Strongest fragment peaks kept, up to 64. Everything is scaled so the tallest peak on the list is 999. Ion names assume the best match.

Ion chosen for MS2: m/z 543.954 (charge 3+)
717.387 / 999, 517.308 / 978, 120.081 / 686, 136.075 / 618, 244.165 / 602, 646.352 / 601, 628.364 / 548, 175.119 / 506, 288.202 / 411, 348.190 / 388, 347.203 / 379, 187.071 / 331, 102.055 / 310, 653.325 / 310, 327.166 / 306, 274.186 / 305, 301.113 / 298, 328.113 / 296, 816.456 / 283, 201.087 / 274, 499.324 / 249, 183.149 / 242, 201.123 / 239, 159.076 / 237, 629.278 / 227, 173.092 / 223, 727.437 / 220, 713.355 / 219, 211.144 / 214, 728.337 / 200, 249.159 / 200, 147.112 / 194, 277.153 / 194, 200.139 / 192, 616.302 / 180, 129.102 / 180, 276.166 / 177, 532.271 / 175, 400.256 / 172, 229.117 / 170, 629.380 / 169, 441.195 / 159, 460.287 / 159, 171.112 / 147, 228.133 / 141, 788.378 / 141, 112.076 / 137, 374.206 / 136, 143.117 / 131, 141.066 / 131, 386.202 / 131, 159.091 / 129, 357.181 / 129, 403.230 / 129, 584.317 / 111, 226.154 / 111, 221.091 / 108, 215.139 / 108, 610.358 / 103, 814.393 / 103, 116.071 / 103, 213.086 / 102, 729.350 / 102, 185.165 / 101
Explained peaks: 102.06 [imm E], 159.08 [a2], 175.12 [y1], 187.07 [b2], 276.17 [y2], 301.11 [b3], 347.20 [y3], 460.29 [y4], 517.31 [y5], 646.35 [y6], 717.39 [y7], 814.39 [b8], 816.46 [y8]
Best match: GENIAESLVAEGLATR
Conf.: 0.99
Mods: none; Elemental formula: C68H116N20O26; Matched intensity: 32%

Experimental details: Species of origin: Homo sapiens. Conditions of this sample: material: colorectal tissue, microdissected cells (FFPE); clinical group: adenoma. Fragmentation was carried out by HCD.